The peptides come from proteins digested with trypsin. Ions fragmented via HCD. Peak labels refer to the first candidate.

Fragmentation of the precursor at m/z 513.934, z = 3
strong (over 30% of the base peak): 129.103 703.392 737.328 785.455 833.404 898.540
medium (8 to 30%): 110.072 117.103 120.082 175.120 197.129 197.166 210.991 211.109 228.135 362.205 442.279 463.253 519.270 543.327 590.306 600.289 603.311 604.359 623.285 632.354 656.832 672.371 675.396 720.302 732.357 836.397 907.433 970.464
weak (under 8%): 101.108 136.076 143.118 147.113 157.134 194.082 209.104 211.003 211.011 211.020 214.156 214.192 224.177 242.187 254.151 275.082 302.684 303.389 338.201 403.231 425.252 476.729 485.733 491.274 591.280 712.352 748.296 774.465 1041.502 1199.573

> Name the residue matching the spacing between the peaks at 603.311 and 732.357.
It works out to 129.046, which fits glutamate (E) (residue mass 129.043).

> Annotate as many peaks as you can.
833.404 [y7] | 228.135 [b2] | 175.120 [y1] | 110.072 [imm. H] | 211.109 [b2-NH3] | 970.464 [y8] | 603.311 [y5] | 600.289 [y11++] | 732.357 [y6] | 656.832 [y12++] | 1041.502 [y9] | 591.280 [y11-H2O++] | 712.352 [y13-NH3++] | 485.733 [y8++] | 403.231 [y3] | 476.729 [y8-H2O++] | 1199.573 [y11]

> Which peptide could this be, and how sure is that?
VQISAAHTEAEIDR
Probability correct: 99%
Likely also present: KILETPGLR, charge 2, m/z 513.82; its peaks: 242.187 [b2] | 442.279 [y4] | 543.327 [y5] | 672.371 [y6] | 785.455 [y7] | 898.540 [y8]